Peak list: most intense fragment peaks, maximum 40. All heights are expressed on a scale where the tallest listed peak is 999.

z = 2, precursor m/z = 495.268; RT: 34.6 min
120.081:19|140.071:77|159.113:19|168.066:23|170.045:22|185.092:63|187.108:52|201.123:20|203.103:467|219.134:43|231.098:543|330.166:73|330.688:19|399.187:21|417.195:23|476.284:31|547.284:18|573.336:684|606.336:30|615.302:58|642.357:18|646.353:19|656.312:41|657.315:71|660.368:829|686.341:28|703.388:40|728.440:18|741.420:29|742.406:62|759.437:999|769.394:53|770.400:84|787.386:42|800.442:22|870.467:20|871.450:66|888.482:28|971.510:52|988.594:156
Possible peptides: {"TEVSPSRTI": "99%"}
PTMs: none
Stretches of unproven order: S6-I9
Peak annotations: 759.437 y7+, 660.368 y6+, 573.336 y5+, 231.098 b2+, 203.103 a2+, 330.166 b3+, 871.450 y8-NH3+, 185.092 internal SP, 742.406 y7-NH3+, 187.108 internal VS, 476.284 y4+, 741.420 y7-H2O+, 888.482 y8+, 417.195 b4+, 399.187 b4-H2O+, 870.467 y8-H2O+, 159.113 internal VS-CO, 330.688 y6++, 642.357 y6-H2O+

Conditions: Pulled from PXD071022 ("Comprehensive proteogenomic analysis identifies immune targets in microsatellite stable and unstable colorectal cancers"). The biological material was derived from Homo sapiens. The sample: material: primary tumor tissue (large intestine); clinical group: mucinous adenocarcinoma; extract: HLA class I peptides (W6/32 immunoprecipitation). The peptides went into the measurement without being digested by a protease. MS instrument: Orbitrap Ascend.